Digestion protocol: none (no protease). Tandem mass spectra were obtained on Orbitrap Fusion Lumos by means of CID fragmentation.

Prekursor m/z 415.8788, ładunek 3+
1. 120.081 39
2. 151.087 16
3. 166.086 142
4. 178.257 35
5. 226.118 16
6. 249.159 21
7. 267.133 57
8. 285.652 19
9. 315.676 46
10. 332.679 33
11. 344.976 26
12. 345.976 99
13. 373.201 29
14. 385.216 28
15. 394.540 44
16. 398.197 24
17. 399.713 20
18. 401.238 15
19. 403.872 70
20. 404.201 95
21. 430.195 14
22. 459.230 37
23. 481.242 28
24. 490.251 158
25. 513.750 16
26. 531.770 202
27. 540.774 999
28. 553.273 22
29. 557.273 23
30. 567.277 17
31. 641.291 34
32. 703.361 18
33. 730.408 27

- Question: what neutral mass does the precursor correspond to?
  1244.615 Da, obtained as 3 × (m/z − 1.00728).

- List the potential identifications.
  {"RSTNKGTAYTF": 0.99}

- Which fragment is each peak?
  120.081 -> imm(F) | 166.086 -> y1 | 267.133 -> y2 | 285.652 -> b5-NH3++ | 373.201 -> b7++ | 399.713 -> b8-H2O++ | 430.195 -> y3 | 459.230 -> b4 | 481.242 -> b9-H2O++ | 490.251 -> b9++ | 531.770 -> b10-H2O++ | 540.774 -> b10++ | 641.291 -> y6-H2O